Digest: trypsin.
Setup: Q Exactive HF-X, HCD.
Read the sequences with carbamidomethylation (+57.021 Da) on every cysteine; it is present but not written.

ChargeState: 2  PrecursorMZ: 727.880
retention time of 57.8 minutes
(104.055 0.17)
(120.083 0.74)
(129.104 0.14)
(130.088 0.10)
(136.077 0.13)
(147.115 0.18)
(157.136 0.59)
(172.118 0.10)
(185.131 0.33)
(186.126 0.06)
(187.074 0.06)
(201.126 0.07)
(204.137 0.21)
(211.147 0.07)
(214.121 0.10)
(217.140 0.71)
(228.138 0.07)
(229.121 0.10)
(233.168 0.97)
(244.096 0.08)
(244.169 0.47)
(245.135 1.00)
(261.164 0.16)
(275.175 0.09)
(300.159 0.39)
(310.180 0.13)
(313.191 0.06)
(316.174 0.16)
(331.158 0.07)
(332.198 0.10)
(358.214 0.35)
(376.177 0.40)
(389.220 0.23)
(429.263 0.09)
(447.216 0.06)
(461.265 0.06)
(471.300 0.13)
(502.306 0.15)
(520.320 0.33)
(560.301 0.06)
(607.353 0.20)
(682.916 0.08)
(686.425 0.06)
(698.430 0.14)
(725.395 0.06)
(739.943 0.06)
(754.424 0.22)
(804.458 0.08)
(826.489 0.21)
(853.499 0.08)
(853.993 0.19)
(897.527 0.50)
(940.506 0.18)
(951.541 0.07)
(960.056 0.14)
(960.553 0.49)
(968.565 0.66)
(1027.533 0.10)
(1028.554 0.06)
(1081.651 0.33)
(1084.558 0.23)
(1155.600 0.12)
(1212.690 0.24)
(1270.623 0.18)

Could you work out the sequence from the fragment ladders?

Precursor: m/z 727.880; charge: 2+; neutral mass: 1453.745 Da.

y ladder, read from the C-terminal end, beginning with water plus a proton (19.018):
y1 147.115: +128.097 = K
y2 310.180: +163.065 = Y
y4 520.320: +210.140 = a gap (could be L/I + P, in either order)
y5 607.353: +87.033 = S
y6 754.424: +147.071 = F
y7 940.506: +186.082 = W
y8 1027.533: +87.027 = S
y9 1084.558: +57.025 = G
y10 1155.600: +71.042 = A
y11 1270.623: +115.023 = D
The gap from the last y ion to the whole peptide (MH+) is 184.13, which corresponds to a gap (could be A + L/I, in either order)

b ladder as read from the N-terminus, with a proton (1.007) as the base:
b2 185.131: +184.124 = a gap (could be A + L/I, in either order)
b3 300.159: +115.028 = D

What the steps support is [gap 184.124]DAGSWFS[gap 210.140]YK; they leave the rest open.

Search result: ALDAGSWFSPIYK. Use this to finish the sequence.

184.124: AL, 184.121 by calculation
210.140: PI, 210.137 by calculation
Calculated mass 1453.724 Da; observed 1453.745 Da.

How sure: near certain
Peaks accounted for: [(120.083, "imm. F"), (129.104, "y1-H2O"), (130.088, "y1-NH3"), (136.077, "imm. Y"), (147.115, "y1"), (157.136, "a2"), (185.131, "b2"), (244.096, "internal-DAG"), (300.159, "b3"), (310.180, "y2"), (502.306, "y4-H2O"), (520.320, "y4"), (607.353, "y5"), (754.424, "y6"), (940.506, "y7"), (1027.533, "y8"), (1084.558, "y9"), (1155.600, "y10"), (1270.623, "y11")]